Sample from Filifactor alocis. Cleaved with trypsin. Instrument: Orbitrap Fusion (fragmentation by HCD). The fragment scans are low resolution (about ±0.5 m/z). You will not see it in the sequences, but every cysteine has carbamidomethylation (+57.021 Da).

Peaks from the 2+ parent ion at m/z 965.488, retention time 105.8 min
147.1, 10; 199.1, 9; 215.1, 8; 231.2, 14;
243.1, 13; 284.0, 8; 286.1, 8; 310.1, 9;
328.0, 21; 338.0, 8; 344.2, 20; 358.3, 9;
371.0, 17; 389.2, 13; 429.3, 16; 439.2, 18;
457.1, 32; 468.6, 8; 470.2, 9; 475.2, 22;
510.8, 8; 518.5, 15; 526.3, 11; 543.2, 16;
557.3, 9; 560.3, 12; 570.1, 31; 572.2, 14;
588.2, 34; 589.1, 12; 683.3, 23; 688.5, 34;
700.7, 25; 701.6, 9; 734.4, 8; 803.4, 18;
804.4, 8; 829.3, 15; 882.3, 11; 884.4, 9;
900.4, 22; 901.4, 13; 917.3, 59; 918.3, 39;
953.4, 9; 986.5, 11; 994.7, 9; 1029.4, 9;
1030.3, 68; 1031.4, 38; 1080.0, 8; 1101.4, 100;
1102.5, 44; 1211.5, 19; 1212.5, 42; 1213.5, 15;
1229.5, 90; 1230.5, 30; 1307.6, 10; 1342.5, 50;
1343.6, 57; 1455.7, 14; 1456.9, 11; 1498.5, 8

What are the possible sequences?
EDTELLQAINDGLEELK (confident, 99%)

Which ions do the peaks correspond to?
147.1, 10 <y1>; 199.1, 9 <none>; 215.1, 8 <none>; 231.2, 14 <none>;
243.1, 13 <y2-NH3>; 284.0, 8 <none>; 286.1, 8 <none>; 310.1, 9 <none>;
328.0, 21 <b3-H2O>; 338.0, 8 <none>; 344.2, 20 <none>; 358.3, 9 <none>;
371.0, 17 <none>; 389.2, 13 <y3>; 429.3, 16 <none>; 439.2, 18 <none>;
457.1, 32 <b4-H2O>; 468.6, 8 <none>; 470.2, 9 <none>; 475.2, 22 <b4>;
510.8, 8 <none>; 518.5, 15 <none>; 526.3, 11 <none>; 543.2, 16 <none>;
557.3, 9 <none>; 560.3, 12 <a5>; 570.1, 31 <b5-H2O>; 572.2, 14 <none>;
588.2, 34 <b5>; 589.1, 12 <b5 iso1>; 683.3, 23 <b6-H2O>; 688.5, 34 <y6>;
700.7, 25 <none>; 701.6, 9 <none>; 734.4, 8 <none>; 803.4, 18 <y7>;
804.4, 8 <y7 iso1>; 829.3, 15 <b7>; 882.3, 11 <b8-H2O>; 884.4, 9 <none>;
900.4, 22 <b8>; 901.4, 13 <b8 iso1>; 917.3, 59 <y8>; 918.3, 39 <y8 iso1>;
953.4, 9 <none>; 986.5, 11 <none>; 994.7, 9 <none>; 1029.4, 9 <none>;
1030.3, 68 <y9>; 1031.4, 38 <y9 iso1>; 1080.0, 8 <none>; 1101.4, 100 <y10>;
1102.5, 44 <y10 iso1>; 1211.5, 19 <y11-H2O>; 1212.5, 42 <none>; 1213.5, 15 <none>;
1229.5, 90 <y11>; 1230.5, 30 <y11 iso1>; 1307.6, 10 <none>; 1342.5, 50 <y12>;
1343.6, 57 <none>; 1455.7, 14 <y13>; 1456.9, 11 <y13 iso1>; 1498.5, 8 <none>